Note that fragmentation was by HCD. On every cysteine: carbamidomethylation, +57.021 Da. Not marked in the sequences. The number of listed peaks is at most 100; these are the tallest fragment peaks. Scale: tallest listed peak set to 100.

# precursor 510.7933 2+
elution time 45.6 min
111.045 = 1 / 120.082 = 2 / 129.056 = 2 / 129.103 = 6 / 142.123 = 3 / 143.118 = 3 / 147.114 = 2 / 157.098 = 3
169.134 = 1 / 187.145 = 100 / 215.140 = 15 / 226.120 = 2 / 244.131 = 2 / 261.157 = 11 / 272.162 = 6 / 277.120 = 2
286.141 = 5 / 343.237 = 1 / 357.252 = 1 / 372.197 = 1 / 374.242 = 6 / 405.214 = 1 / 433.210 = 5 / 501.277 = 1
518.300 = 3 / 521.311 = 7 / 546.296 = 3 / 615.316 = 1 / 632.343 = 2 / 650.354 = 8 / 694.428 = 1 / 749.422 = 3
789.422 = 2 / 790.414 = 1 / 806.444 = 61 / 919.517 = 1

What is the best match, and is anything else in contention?
TIGVEFLNK
Confidence: secure

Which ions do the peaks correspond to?
120.082 is imm(F); 129.103 is y1-H2O+; 147.114 is y1+; 157.098 is GV internal; 187.145 is a2+; 215.140 is b2+; 244.131 is y2-NH3+; 261.157 is y2+; 272.162 is b3+; 277.120 is EF internal; 286.141 is GVE internal; 374.242 is y3+; 433.210 is GVEF internal; 521.311 is y4+; 632.343 is y5-H2O+; 650.354 is y5+; 749.422 is y6+; 789.422 is y7-NH3+; 806.444 is y7+

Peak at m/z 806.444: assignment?
At m/z 806.444 the ion is y7+, which denotes the last 7 residues (GVEFLNK), charge 1+.

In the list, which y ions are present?
y1, y2, y3, y4, y5, y6 and y7.